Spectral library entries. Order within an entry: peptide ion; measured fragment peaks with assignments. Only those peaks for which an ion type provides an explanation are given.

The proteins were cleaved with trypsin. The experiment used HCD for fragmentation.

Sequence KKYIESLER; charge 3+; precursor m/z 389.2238
129.10	999 <b2^2>
136.08	554 <imm(Y)>
158.09	132 <y1-17>
175.12	454 <y1>
257.20	109 <b2>
304.16	612 <y2>
403.23	122 <b3-17>
417.24	480 <y3>
504.28	976 <y4>
615.31	238 <y5-18>
633.32	346 <y5>
Estimated probability: 0.99

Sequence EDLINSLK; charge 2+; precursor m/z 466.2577
102.05	226 <a1>
129.10	377 <y1-18>
130.09	242 <y1-17>
147.11	434 <y1>
217.08	151 <a2>
227.07	200 <b2-18>
245.08	234 <b2>
260.20	137 <y2>
297.15	142 <int. INS-18>
315.17	165 <int. INS>
340.15	108 <b3-18>
347.23	243 <y3>
444.25	191 <y4-17>
461.27	999 <y4>
574.36	760 <y5>
687.44	277 <y6>
802.46	95 <y7>
Estimated probability: 0.99

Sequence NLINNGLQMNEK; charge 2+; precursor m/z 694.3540
200.14	999 <a2>
228.13	270 <b2>
341.22	237 <b3>
390.20	181 <y3>
521.24	157 <y4>
649.29	165 <y5>
819.39	116 <y7>
933.45	117 <y8>
1047.49	378 <y9>
1160.57	212 <y10>
Estimated probability: 0.99